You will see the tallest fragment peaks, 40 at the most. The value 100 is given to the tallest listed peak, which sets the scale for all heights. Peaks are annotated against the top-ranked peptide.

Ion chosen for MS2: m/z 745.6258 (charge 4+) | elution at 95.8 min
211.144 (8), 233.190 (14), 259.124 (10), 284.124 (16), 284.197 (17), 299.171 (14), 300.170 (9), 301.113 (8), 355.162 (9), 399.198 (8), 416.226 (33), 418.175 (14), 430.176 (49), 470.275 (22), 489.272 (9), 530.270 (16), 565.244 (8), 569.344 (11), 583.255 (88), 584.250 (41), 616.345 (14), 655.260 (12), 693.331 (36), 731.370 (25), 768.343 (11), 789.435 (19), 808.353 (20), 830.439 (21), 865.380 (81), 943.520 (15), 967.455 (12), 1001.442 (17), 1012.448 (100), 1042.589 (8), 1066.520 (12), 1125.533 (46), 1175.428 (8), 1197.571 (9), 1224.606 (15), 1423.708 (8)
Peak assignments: y4 = 416.226, y5 +N = 530.270, y6 +Y = 693.331, y7 +D = 808.353, y8 +G = 865.380, y9 +F = 1012.448, y10 +I = 1125.533, y11 +V = 1224.606, y13 +AQ = 1423.708, b3 +AVL = 284.197, b4 +W = 470.275, b5 +V = 569.344, b7 +GY = 789.435, y4-NH3 = 399.198, int PGE = 284.124, int AQV = 299.171, int LW = 300.170, int AGGD = 301.113, int PGEA = 355.162
ID: AVLWVGYPGEAGGDAIAQVIFGDYNPSGR (0.90)
Modified residues: none; Molecular formula: C136H199N35O41; Calculated mass: 2978.4563 Da; Explained intensity: 55%; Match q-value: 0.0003; Precursor neutral mass: 2978.474 Da; Order not fixed by the main ion series: A1-L3, G6-Y7, P8-I16, A17-Q18, P26-R29

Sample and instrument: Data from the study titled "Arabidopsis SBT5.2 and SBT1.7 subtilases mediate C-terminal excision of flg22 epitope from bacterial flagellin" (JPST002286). Experimental condition: organism: Arabidopsis thaliana; strain: Columbia; material: leaf apoplastic fluid; genotype: wild type; extract: Lys-C/trypsin digest. Protease used: trypsin. Acquired on Q Exactive with HCD.